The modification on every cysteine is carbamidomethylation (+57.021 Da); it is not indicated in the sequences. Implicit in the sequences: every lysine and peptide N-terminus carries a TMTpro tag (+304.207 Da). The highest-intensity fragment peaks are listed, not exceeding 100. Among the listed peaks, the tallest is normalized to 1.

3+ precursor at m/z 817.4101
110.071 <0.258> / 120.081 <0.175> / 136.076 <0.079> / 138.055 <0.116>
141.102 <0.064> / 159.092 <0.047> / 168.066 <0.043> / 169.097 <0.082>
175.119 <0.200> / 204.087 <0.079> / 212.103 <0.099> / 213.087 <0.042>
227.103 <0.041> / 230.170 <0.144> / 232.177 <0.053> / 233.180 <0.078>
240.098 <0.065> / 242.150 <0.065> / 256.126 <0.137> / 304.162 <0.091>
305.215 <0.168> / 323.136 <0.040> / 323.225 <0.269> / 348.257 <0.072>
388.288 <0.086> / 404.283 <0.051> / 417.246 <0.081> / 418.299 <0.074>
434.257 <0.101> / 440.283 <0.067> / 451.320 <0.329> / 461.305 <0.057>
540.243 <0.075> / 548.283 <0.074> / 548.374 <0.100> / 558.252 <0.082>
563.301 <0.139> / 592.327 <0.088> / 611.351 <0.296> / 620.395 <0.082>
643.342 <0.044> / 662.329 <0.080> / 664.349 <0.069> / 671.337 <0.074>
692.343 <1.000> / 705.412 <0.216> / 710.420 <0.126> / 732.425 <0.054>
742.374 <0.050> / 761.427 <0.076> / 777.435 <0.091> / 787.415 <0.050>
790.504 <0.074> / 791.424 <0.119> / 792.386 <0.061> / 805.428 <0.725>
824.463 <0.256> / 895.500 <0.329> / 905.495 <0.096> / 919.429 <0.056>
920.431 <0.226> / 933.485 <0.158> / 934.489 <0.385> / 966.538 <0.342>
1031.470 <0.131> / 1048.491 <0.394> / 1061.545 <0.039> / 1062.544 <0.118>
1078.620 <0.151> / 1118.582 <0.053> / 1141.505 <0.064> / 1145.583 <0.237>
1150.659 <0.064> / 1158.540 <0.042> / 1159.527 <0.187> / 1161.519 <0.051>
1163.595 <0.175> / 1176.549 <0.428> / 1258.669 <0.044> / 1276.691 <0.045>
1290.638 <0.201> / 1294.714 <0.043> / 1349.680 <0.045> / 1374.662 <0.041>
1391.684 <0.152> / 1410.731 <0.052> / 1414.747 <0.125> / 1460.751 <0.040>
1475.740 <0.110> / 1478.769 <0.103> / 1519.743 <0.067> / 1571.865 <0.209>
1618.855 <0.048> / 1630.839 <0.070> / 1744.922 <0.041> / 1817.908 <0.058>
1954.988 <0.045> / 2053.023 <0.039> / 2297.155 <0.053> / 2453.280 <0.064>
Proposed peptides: {"EEELQQTLQQEQNMLER": 0.99}
Formula: C95[13C]7H169N27[15N]2O38S
Theoretical neutral mass: 2449.2080 Da
Matched intensity: 25%
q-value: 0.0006
Taxon: Rattus norvegicus
Neutral mass: 2449.208 Da
Ions assigned: 175.119 y1 | 304.162 y2 | 305.215 tag ion | 417.246 y3 | 434.257 b1 | 548.283 y4 | 563.301 b2 | 662.329 y5 | 664.349 a3 | 692.343 b3 | 777.435 a4 | 787.415 b4-H2O | 805.428 b4 | 905.495 a5 | 919.429 y7 | 933.485 b5 | 1061.545 b6

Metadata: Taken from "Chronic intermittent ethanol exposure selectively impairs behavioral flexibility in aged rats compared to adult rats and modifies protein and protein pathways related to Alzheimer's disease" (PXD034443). The sample under study is from Rattus norvegicus. Sample details: material: hippocampus; time: aged (70 weeks old at start); tmt mix: ethanol gavage and water gavage rats; fraction: 7. Protein digestion was performed with trypsin. The spectra were recorded on Q Exactive HF.